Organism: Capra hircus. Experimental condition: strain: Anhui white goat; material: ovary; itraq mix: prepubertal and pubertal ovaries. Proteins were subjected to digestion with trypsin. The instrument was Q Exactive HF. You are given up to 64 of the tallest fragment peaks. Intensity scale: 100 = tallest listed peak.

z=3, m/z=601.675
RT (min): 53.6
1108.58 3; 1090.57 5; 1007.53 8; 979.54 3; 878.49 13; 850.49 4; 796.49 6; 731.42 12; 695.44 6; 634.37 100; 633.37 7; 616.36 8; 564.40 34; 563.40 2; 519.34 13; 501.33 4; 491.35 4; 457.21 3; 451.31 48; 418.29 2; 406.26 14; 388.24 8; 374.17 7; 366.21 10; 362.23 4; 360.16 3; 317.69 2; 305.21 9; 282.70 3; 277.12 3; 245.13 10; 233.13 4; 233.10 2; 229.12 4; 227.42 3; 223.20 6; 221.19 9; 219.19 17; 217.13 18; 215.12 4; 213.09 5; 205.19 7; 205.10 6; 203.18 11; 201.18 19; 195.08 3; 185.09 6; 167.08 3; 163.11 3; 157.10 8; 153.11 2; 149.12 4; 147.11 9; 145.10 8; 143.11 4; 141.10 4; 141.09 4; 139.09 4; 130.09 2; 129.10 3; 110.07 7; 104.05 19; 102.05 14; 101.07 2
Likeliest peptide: [+304.2054]-TLDPFETMLK[+304.2054]
ID confidence: 0.99
Other possibilities: none
Mods: an iTRAQ 8-plex tag on the N-terminus and an iTRAQ 8-plex tag on K10; Theoretical neutral mass: 1802.0109 Da; Intensity explained: 62%; Order not fixed by the main ion series: none
Interpreted peaks: imm. E 102.05, imm. M 104.05, int DP-CO 185.09, int DP 213.09, int LD 229.12, int PF 245.13, int FE 277.12, y2++ 282.70, intact tag 305.21, int PFE 374.17, b1 406.26, y1 451.31, a2 491.35, b2-H2O 501.33, b2 519.34, y2 564.40, b3-H2O 616.36, b3 634.37, y3 695.44, b4 731.42, y4 796.49, a5 850.49, b5 878.49, b6 1007.53, b7-H2O 1090.57, b7 1108.58